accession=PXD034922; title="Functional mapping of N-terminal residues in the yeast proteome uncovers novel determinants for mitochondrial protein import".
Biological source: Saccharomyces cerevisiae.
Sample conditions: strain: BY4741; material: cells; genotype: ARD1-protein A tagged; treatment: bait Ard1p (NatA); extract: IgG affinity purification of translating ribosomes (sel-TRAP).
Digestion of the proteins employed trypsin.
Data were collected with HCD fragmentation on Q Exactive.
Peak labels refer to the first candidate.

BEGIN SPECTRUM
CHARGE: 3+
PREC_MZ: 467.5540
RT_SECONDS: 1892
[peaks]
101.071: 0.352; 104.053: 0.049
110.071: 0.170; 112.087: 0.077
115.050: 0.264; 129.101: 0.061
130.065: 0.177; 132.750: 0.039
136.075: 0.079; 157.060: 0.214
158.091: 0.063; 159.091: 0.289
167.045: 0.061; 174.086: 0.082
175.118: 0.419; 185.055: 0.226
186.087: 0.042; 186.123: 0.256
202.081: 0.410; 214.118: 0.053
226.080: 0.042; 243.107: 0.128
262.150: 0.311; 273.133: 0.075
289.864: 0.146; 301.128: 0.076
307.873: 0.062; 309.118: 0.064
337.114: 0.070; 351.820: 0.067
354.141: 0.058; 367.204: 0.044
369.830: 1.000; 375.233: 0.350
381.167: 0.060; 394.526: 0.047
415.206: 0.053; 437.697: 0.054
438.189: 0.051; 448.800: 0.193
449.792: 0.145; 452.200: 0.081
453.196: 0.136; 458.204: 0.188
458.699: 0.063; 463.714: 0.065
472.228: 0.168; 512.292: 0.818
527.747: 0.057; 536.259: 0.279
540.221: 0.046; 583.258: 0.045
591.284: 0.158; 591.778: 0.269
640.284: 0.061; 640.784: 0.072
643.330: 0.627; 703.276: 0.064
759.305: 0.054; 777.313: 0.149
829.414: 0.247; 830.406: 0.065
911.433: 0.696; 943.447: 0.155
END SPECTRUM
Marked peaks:
- y1, 175.118
- y2, 262.150
- y3, 375.233
- y4, 512.292
- y5, 643.330
- y6, 829.414
- y6++, 415.206
- y7, 943.447
- y7++, 472.228
- y9++, 536.259
- b2, 202.081
- y1-NH3, 158.091
- y7-NH3++, 463.714
- y9-NH3++, 527.747
- y10-H2O++, 591.284
- y10-NH3++, 591.778
- b2-NH3, 185.055
- a2, 174.086
- int. QG, 186.087
- int. NQ, 243.107
- int. NW-CO, 273.133
- int. NW, 301.128
- imm(Q), 101.071
- imm(M), 104.053
- imm(H), 110.071
- imm(R-NH3), 112.087
- imm(W), 159.091
First choice: SNQGANWMHLSR (prob. 99%)
Precursor error: -1.0 ppm
Explained intensity: 54%
Bonds covered: 9 of 11
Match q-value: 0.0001
Order taken from the database: S1-N2, G4-A5